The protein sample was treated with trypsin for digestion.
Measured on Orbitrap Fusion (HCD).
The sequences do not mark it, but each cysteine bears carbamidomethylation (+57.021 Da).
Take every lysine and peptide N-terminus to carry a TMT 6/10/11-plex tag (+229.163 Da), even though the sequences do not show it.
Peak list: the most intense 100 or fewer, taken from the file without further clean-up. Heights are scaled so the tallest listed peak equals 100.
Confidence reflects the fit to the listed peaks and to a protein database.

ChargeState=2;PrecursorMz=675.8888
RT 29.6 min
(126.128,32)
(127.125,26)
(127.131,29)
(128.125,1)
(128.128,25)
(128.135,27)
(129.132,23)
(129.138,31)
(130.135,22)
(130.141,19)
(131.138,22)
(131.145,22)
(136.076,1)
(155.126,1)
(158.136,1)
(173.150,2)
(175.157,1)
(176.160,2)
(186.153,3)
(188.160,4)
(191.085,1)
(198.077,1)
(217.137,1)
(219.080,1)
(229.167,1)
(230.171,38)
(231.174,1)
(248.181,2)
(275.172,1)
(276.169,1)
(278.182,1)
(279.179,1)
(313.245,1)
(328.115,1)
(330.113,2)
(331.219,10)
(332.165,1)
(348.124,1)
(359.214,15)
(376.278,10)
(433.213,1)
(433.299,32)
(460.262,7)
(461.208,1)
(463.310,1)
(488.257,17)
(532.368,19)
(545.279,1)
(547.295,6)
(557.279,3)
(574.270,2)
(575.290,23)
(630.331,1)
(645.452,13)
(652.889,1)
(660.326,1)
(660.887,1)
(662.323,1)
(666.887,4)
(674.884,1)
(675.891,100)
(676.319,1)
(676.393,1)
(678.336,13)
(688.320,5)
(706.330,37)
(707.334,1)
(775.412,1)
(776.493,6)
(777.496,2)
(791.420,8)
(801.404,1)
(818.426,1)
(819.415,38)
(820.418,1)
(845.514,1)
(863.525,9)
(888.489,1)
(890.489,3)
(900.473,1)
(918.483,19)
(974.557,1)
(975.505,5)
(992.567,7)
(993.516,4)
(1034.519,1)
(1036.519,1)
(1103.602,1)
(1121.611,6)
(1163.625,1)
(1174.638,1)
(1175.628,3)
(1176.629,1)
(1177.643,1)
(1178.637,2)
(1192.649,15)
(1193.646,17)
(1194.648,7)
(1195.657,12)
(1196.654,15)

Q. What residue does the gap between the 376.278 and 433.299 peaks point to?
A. They sit 57.021 apart, and that matches glycine (G) (residue mass 57.021).

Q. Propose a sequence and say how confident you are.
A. EESMLVGK
Reliability: 99%

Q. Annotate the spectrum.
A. 126.128: reporter ion; 127.125: reporter ion; 127.131: reporter ion; 128.125: reporter ion; 128.128: reporter ion; 128.135: reporter ion; 129.132: reporter ion; 129.138: reporter ion; 130.135: reporter ion; 130.141: reporter ion; 131.138: reporter ion; 131.145: reporter ion; 191.085: internal-SM-CO; 219.080: internal-SM; 230.171: cleaved tag; 231.174: cleaved tag isotope; 330.113: internal-ESM-H2O; 331.219: a1; 332.165: internal-SML; 348.124: internal-ESM; 359.214: b1; 376.278: y1; 433.299: y2; 460.262: a2; 461.208: internal-ESML; 488.257: b2; 532.368: y3; 547.295: a3; 557.279: b3-H2O; 575.290: b3; 645.452: y4; 666.887: parent-H2O++; 675.891: parent++; 676.393: parent++ isotope; 678.336: a4; 688.320: b4-H2O; 706.330: b4; 707.334: b4 isotope; 776.493: y5; 777.496: y5 isotope; 791.420: a5; 801.404: b5-H2O; 819.415: b5; 820.418: b5 isotope; 845.514: y6-H2O; 863.525: y6; 890.489: a6; 900.473: b6-H2O; 918.483: b6; 974.557: y7-H2O; 975.505: b7; 992.567: y7

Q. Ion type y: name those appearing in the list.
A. y1, y2, y3, y4, y5, y6 and y7.